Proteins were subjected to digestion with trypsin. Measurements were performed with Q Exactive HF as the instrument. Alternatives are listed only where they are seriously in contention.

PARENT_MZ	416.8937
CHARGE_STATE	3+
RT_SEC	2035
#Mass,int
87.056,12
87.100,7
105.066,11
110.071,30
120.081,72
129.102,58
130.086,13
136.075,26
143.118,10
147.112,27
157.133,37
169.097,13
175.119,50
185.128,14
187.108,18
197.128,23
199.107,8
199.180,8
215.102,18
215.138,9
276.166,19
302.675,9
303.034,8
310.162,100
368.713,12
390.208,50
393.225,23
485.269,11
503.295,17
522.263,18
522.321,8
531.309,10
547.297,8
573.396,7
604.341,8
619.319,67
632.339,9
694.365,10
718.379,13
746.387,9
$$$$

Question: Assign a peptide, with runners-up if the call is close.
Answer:
1. ALKGDFNINTR, very high

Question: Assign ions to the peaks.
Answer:
- immonium N, 87.056
- immonium F, 120.081
- a2, 157.133
- y1, 175.119
- b2, 185.128
- y2, 276.166
- y3, 390.208
- b5, 485.269
- y4, 503.295
- a6, 604.341
- b6, 632.339
- b7, 746.387

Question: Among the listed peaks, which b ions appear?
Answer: b2, b5, b6 and b7.

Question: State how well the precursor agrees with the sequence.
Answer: m/z calculated: 416.8947. Resulting error: -2.4 ppm.